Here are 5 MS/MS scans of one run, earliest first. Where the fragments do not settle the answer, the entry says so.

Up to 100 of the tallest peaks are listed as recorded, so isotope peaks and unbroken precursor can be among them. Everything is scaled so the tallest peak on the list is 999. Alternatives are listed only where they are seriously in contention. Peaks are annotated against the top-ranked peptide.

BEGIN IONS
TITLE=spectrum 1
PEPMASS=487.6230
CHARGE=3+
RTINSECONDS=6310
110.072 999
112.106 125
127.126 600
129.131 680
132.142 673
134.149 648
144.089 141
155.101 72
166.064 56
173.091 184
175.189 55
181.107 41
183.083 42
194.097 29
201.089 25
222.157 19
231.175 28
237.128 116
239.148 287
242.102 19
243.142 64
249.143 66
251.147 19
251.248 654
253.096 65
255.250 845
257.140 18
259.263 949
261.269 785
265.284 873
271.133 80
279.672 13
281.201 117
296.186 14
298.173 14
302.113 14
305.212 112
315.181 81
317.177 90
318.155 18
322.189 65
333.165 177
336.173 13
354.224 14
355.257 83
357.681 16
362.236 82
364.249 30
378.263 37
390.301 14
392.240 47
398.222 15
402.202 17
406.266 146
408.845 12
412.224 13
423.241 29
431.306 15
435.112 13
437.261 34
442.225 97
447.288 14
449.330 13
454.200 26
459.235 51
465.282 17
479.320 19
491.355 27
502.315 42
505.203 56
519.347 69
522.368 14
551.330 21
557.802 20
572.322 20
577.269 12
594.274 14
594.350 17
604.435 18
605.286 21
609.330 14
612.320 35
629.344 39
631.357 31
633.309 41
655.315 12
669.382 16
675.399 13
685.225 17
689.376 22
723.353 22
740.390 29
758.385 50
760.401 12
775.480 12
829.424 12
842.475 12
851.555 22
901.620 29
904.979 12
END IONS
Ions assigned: imm H at 110.072, reporter ion at 127.126, reporter ion at 129.131, reporter ion at 132.142, reporter ion at 134.149, cleaved tag at 305.212, y(5)++ at 315.181, y(2) at 322.189, a(1) at 378.263, b(1) at 406.266, y(3)-NH3 at 442.225, a(2) at 491.355, b(2) at 519.347, y(4) at 572.322, a(3) at 604.435, y(5)-NH3 at 612.320, y(5) at 629.344, y(6)-H2O at 740.390, y(6) at 758.385, y(7) at 829.424
Likeliest peptide: [TMTpro]-TILAEGLHFR
Confidence: possible, 55%
Not ruled out: other - possible, 45%

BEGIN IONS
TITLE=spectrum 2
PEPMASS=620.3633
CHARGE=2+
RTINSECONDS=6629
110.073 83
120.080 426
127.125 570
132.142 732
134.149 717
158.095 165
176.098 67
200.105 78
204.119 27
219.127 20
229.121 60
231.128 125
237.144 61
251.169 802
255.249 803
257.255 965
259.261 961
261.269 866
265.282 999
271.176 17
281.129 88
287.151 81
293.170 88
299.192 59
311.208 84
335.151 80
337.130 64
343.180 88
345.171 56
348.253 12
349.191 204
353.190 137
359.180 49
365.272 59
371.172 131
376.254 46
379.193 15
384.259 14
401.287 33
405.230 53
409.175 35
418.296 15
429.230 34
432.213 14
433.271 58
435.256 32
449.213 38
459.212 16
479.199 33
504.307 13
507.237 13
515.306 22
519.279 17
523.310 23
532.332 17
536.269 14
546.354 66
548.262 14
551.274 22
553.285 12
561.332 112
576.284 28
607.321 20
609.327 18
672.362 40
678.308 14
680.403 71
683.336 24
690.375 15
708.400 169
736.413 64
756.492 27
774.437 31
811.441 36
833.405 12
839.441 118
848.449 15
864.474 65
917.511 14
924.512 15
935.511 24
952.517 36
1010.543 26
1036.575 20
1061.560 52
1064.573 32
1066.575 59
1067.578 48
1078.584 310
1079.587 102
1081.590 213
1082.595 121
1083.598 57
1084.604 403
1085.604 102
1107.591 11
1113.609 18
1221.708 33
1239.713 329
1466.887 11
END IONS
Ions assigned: imm F at 120.080, reporter ion at 127.125, reporter ion at 132.142, reporter ion at 134.149, y(1)-NH3 at 158.095, y(2)-NH3 at 271.176, a(1) at 348.253, b(1) at 376.254, y(3)-NH3 at 384.259, y(3) at 401.287, b(2) at 504.307, y(4)-NH3 at 515.306, y(4) at 532.332, b(3) at 561.332, a(4) at 680.403, b(4) at 708.400, y(6) at 736.413, a(5) at 811.441, b(5) at 839.441, y(7) at 864.474, b(6)-NH3 at 935.511, b(6) at 952.517, prec at 1239.713
Likeliest peptide: [TMTpro]-AQGFMLLR
Confidence: possible, 60%
Not ruled out: other - possible, 40%

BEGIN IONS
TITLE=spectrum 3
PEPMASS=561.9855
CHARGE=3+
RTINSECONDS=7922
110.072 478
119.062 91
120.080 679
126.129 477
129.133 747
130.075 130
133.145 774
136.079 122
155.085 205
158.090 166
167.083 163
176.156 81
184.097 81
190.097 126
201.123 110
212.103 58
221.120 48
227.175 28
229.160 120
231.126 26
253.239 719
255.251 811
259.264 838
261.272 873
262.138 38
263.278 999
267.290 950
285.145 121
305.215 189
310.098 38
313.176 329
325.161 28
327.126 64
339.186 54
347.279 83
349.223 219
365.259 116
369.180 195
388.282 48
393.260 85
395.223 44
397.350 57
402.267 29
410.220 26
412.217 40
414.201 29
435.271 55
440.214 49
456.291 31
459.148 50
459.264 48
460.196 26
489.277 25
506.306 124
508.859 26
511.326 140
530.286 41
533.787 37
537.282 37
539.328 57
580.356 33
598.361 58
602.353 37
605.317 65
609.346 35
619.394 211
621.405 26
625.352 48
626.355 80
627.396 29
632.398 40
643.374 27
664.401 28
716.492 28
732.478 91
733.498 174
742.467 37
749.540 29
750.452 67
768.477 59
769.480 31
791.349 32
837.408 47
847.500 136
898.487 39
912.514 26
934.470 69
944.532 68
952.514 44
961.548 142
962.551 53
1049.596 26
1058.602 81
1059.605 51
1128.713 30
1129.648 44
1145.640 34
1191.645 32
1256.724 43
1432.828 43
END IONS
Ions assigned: imm H at 110.072, imm F at 120.080, reporter ion at 126.129, reporter ion at 129.133, reporter ion at 133.145, y(1)-NH3 at 158.090, cleaved tag at 305.215, b(1) at 402.267, b(5)-H2O++ at 410.220, y(3) at 435.271, internal PNDL at 440.214, y(4)-NH3 at 489.277, y(4) at 506.306, a(2) at 511.326, b(2) at 539.328, a(3) at 598.361, y(5) at 619.394, b(9)++ at 625.352, b(3) at 626.355, y(6) at 732.478, y(7) at 847.500, b(6)-H2O at 934.470, y(8)-NH3 at 944.532, y(8) at 961.548, y(8) isotope at 962.551, y(9) at 1058.602, y(9) isotope at 1059.605, y(10) at 1145.640
Likeliest peptide: [TMTpro]-PHSPNDLLALFR
Confidence: confident, 98%
Not ruled out: n/a
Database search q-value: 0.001 | Protein: Peroxidasin (Pxdn, G3HBI1) | Position in protein: 648-659 | Protein's organism: Cricetulus griseus | Residues the ladder does not order: L10-R12

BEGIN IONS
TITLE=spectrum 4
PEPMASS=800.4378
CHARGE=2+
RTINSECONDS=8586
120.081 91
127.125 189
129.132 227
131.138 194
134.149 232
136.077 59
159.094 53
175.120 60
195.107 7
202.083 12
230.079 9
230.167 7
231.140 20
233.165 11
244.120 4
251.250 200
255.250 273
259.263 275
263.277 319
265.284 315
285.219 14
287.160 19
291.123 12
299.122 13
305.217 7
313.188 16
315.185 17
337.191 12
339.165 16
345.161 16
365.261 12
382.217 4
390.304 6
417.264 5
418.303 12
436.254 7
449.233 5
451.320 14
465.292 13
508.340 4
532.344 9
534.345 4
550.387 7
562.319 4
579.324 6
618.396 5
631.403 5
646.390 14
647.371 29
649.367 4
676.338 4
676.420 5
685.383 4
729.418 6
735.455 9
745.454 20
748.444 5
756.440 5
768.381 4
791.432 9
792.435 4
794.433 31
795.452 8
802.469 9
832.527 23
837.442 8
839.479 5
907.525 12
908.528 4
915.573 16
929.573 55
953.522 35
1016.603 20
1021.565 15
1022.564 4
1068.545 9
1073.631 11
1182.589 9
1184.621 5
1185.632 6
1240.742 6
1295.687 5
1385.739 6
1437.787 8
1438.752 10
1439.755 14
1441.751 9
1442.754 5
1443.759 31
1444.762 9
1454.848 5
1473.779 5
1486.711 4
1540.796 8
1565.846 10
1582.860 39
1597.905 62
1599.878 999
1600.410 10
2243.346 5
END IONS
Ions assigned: imm F at 120.081, reporter ion at 127.125, reporter ion at 129.132, reporter ion at 131.138, reporter ion at 134.149, imm Y at 136.077, y(1) at 175.120, cleaved tag at 305.217, a(1) at 390.304, b(1) at 418.303, b(2) at 532.344, y(4) at 579.324, b(3) at 647.371, y(5)-NH3 at 676.338, prec-H2O++ at 791.432, b(4) at 794.433, b(5) at 907.525, b(5) isotope at 908.528, y(7) at 953.522, b(6) at 1021.565, b(6) isotope at 1022.564, y(8) at 1068.545, y(9) at 1182.589, b(7) at 1184.621, b(7) isotope at 1185.632, prec at 1599.878
Likeliest peptide: [TMTpro]-LNDFINYLQR
Confidence: likely, 75%
Not ruled out: other - unlikely, 25%

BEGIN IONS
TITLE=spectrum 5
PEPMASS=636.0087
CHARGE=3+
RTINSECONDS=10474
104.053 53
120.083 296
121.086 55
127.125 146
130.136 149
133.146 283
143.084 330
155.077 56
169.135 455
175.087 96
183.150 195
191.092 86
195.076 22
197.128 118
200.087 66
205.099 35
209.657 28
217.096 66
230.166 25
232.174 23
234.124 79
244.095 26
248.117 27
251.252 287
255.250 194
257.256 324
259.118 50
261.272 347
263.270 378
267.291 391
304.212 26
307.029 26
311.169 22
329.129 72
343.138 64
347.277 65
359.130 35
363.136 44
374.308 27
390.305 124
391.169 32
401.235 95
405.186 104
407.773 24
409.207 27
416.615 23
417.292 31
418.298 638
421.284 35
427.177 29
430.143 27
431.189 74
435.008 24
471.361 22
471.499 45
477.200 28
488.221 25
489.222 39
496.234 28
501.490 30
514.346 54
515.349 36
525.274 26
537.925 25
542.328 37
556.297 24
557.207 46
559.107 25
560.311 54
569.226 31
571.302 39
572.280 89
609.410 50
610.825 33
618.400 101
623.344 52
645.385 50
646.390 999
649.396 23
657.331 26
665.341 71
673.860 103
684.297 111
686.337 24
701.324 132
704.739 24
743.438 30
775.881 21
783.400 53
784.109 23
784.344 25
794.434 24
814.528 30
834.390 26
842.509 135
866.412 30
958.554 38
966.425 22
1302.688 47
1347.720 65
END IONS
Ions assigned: imm M at 104.053, imm F at 120.083, imm F isotope at 121.086, reporter ion at 127.125, reporter ion at 130.136, reporter ion at 133.146, internal PVN at 311.169, a(1) at 390.305, b(1) at 418.298, y(5) at 560.311, internal PVNFN at 572.280, a(3) at 618.400, b(3) at 646.390, internal PVNFNE at 701.324, b(4) at 743.438, b(5) at 842.509
Likeliest peptide: [TMTpro]-IPMPVNFNEPLSML
Confidence: likely, 70%
Not ruled out: other - unlikely, 30%

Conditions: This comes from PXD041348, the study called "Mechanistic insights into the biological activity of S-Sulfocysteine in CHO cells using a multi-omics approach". The material is from Cricetulus griseus. Conditions of this sample: run type: fraction series; strain: CHO-K1 GS; material: cells; extract: tryptic peptides, high pH reversed-phase fraction; fraction: fraction 4. Digested with trypsin. Measurements were performed with timsTOF Pro as the instrument.